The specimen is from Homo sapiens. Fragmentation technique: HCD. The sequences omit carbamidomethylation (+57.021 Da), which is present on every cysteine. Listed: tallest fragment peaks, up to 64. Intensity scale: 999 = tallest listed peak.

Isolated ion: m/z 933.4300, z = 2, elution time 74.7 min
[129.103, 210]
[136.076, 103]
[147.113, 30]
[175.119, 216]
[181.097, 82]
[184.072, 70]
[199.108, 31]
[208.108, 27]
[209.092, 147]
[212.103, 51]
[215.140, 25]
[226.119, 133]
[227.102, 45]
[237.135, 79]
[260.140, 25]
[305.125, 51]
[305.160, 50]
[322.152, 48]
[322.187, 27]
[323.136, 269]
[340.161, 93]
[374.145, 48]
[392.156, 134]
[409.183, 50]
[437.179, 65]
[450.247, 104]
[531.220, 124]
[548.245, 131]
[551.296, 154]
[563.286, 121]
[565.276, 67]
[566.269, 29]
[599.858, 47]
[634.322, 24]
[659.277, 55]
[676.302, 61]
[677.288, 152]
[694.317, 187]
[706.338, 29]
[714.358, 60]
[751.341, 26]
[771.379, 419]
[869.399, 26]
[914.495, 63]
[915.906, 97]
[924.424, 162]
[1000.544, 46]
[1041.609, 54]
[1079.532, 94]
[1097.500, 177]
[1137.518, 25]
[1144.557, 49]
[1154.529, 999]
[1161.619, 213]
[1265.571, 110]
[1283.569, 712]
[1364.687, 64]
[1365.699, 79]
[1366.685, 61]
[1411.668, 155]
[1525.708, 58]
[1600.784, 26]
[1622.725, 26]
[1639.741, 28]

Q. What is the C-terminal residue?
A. It is arginine (R).

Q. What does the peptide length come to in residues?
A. The peptide is 16 residues long.

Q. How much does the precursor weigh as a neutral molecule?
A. Neutral mass = 2 × (m/z − 1.00728) = 1864.845 Da.

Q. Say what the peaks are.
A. 1154.529 = y10; 1283.569 = y11; 771.379 = y7; 323.136 = b3-H2O; 175.119 = y1; 694.317 = b6-H2O; 1097.500 = y9; 924.424 = parent-H2O 2+; 1411.668 = y12; 551.296 = y5; 209.092 = b2-H2O; 548.245 = b9 2+; 1265.571 = y11-H2O; 450.247 = y4; 136.076 = Imm-Y; 565.276 = b5-H2O; 437.179 = b4-H2O; 714.358 = y6; 1525.708 = y13; 212.103 = internal PN; 305.160 = y2-NH3; 227.102 = b2; 199.108 = a2; 706.338 = y12 2+; 1639.741 = y14; 322.187 = y2; 1622.725 = y14-NH3; 751.341 = b7-H2O

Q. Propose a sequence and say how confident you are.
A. EPNNKEGYYGYTGAFR (confident)

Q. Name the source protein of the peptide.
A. Serotransferrin (TF, P02787), residues 526 to 541.

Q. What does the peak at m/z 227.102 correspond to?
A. At m/z 227.102 the ion is b2, which denotes the first 2 residues (EP), charge 1+.

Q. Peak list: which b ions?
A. b2 and b9.

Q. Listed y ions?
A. y1, y2, y4, y5, y6, y7, y9, y10, y11, y12, y13 and y14.